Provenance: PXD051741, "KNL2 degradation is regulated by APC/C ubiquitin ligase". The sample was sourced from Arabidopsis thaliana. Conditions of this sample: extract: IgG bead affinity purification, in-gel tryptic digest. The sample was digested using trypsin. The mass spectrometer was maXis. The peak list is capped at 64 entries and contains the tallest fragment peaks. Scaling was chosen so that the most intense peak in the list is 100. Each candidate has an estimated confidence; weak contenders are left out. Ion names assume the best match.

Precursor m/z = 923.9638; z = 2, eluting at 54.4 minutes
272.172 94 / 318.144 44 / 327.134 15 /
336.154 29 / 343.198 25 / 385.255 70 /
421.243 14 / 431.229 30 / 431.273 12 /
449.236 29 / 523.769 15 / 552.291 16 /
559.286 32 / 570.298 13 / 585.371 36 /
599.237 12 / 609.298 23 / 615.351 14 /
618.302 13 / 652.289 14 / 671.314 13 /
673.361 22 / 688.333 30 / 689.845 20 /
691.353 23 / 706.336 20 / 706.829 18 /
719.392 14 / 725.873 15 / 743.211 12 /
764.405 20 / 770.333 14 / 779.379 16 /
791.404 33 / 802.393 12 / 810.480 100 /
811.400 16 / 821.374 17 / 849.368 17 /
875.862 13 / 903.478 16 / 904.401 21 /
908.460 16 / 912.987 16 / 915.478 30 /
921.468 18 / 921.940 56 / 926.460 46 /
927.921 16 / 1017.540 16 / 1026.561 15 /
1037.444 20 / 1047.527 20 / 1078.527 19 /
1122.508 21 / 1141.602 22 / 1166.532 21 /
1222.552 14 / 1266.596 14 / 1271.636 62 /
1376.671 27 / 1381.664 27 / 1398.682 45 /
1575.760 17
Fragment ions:
  272.172 y2
  385.255 y3
  585.371 y5
  810.480 y7
  1026.561 y9
  1141.602 y10
  1398.682 y12
  336.154 b3
  449.236 b4
  706.336 b6
  821.374 b7
  1037.444 b9
  1575.760 b14
  1381.664 y12-NH3
  318.144 b3-H2O
  431.229 b4-H2O
  559.286 b5-H2O
  688.333 b6-H2O
  904.401 b8-H2O
  421.243 a4
  343.198 int(TIQ)
Proposed peptides:
* SFTIQEDTDPQSLIPR (prob. 0.99)
Molecular formula: C80H127N21O29
Calculated mass: 1845.9109 Da
Error: +1.2 ppm
Share of listed intensity explained: 46%
Cleavages seen: 8 of 15
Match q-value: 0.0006
Specificity: one end was not made by the enzyme